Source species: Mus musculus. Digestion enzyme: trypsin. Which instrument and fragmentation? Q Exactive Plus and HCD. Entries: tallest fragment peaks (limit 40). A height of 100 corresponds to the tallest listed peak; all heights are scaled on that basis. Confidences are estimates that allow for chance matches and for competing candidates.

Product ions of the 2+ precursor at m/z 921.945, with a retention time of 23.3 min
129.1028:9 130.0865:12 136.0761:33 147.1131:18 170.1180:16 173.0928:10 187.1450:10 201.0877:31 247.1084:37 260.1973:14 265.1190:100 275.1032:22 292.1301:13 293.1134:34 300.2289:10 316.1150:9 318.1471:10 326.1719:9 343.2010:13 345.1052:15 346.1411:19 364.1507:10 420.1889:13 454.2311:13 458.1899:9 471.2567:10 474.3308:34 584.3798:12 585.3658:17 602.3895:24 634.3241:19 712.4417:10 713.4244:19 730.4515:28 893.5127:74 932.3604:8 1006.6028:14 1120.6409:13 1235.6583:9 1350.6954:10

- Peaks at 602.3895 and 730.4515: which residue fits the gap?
  The match is glutamine (Q): gap 128.0620, residue mass 128.0586.

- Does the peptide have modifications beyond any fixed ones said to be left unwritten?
  Yes, it has hydroxyisobutyrylation on K12.

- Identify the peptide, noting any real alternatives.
  EYAEDDNIYQQK(hib)IK
Assignment confidence: 0.90

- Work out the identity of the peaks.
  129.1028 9 y1-H2O
130.0865 12 y1-NH3
136.0761 33 Imm-Y
147.1131 18 y1
170.1180 16 unassigned
173.0928 10 int AE-CO
187.1450 10 unassigned
201.0877 31 int AE
247.1084 37 unassigned
260.1973 14 y2
265.1190 100 a2
275.1032 22 b2-H2O
292.1301 13 int YQ
293.1134 34 b2
300.2289 10 unassigned
316.1150 9 int AED
318.1471 10 unassigned
326.1719 9 unassigned
343.2010 13 int QK(hib)
345.1052 15 int DDN
346.1411 19 b3-H2O
364.1507 10 b3
420.1889 13 int YQQ
454.2311 13 unassigned
458.1899 9 int DDNI
471.2567 10 int QQK(hib)
474.3308 34 y3
584.3798 12 y4-H2O
585.3658 17 y4-NH3
602.3895 24 y4
634.3241 19 int YQQK(hib)
712.4417 10 unassigned
713.4244 19 y5-NH3
730.4515 28 y5
893.5127 74 y6
932.3604 8 b8-H2O
1006.6028 14 y7
1120.6409 13 y8
1235.6583 9 y9
1350.6954 10 y10

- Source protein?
  Ubiquitin thioesterase OTUB1 (Otub1, Q7TQI3), residues 60 to 73.

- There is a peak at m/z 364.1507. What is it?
  Ion b3 is the peak at m/z 364.1507: the first 3 residues (EYA), charge 1+.

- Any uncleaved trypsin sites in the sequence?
  None present.

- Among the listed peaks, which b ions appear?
  b2 and b3.